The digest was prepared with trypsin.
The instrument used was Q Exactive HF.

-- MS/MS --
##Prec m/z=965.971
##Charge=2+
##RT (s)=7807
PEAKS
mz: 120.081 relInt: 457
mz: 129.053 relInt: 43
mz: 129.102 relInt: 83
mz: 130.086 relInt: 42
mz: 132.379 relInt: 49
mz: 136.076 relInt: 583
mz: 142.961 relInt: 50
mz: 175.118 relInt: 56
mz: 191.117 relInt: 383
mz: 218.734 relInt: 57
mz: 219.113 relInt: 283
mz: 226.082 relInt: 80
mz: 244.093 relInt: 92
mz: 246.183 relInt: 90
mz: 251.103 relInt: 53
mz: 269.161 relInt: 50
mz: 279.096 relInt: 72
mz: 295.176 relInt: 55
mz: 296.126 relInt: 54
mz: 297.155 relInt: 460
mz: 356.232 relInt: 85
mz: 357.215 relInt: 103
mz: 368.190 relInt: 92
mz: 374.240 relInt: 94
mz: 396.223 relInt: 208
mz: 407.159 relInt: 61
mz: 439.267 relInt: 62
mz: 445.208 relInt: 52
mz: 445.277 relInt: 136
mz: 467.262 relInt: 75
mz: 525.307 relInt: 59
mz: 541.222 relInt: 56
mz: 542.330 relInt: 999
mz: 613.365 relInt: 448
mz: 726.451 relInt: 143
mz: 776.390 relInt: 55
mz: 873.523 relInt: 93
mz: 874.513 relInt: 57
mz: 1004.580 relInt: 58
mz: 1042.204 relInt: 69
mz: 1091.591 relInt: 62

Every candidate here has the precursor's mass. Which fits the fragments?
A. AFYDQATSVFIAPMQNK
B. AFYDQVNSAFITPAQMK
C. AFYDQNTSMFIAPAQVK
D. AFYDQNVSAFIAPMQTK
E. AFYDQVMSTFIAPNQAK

C = AFYDQNTSMFIAPAQVK.

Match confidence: 99%
Peak annotations: y5 (542.330), immonium Y (136.076), int PAQ (297.155), immonium F (120.081), y6 (613.365), a2 (191.117), b2 (219.113), int PAQV (396.223), y7 (726.451), y4 (445.277), y3-NH3 (357.215), y3 (374.240), y8 (873.523), int DQ (244.093), y2 (246.183), y3-H2O (356.232), y1-H2O (129.102), int YD (279.096), y10 (1091.591), int YDQ (407.159), y5-NH3 (525.307), int YD-CO (251.103), y1-NH3 (130.086)